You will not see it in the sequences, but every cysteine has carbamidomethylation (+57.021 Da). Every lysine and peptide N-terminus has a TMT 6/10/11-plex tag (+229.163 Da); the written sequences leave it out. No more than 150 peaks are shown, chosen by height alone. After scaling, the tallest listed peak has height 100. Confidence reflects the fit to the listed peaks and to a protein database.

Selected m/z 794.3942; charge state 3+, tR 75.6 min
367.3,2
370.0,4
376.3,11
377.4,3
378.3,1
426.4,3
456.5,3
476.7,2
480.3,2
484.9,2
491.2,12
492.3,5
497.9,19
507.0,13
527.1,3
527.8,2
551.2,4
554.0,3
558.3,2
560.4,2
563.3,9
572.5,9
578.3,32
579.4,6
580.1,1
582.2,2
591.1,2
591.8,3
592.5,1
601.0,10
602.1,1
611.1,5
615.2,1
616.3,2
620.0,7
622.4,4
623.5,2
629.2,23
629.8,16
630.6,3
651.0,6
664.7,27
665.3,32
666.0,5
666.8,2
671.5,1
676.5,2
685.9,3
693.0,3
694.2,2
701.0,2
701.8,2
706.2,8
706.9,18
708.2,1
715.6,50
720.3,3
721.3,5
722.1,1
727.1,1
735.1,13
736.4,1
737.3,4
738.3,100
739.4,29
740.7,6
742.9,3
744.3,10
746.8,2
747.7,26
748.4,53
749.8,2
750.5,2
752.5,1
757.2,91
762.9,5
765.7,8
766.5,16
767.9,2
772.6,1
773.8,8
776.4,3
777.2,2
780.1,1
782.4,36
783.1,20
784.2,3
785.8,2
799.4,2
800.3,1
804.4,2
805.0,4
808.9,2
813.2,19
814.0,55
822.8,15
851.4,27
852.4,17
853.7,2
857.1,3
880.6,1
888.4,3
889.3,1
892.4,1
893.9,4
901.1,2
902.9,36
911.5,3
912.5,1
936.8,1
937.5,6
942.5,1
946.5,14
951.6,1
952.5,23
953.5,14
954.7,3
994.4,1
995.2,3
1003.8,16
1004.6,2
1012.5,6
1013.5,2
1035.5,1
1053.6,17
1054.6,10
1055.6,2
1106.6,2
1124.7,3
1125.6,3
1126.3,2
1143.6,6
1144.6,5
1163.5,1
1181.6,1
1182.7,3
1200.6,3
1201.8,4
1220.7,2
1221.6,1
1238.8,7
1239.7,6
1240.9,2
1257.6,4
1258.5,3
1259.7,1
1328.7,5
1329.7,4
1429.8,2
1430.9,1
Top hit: HLAACETMGGATTICSDK
Estimated confidence: 0.99
Theoretical neutral mass: 2380.1591 Da
Error: +0.7 ppm
Intensity explained: 47%
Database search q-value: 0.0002
Precursor neutral mass: 2380.161 Da
Peak identities: y1 = 376.3, y2 = 491.2, y3 = 578.3, y4 = 738.3, y5 = 851.4, y6 = 952.5, y7 = 1053.6, y8 = 1124.7, b1 = 367.3, b4 = 622.4, b5 = 782.4, b6 = 911.5, b7 = 1012.5, b7++ = 507.0, b8 = 1143.6, b8++ = 572.5, b9 = 1200.6, b9++ = 601.0, b10 = 1257.6, b10++ = 629.2, b11 = 1328.7, b11++ = 665.3, b12++ = 715.6, b14++ = 822.8, b15++ = 902.9, b17++ = 1003.8, y1 isotope = 377.4, y2 isotope = 492.3, y3 isotope = 579.4, b4 isotope = 623.5, y4 isotope = 739.4, y5 isotope = 852.4, b6 isotope = 912.5, y6 isotope = 953.5, b7 isotope = 1013.5, y7 isotope = 1054.6, b8 isotope = 1144.6, b10 isotope = 1258.5, b11 isotope = 1329.7

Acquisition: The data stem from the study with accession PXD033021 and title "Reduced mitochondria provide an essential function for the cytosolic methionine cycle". The sample is from Paratrimastix pyriformis. The sample: material: cells; tmt channels: differential centrifugation subcellular fractions (LOPIT). Peptides were generated by digestion with trypsin. Instrument and fragmentation method: Orbitrap Fusion, CID. MS2 resolution: low (0.5 m/z tolerance).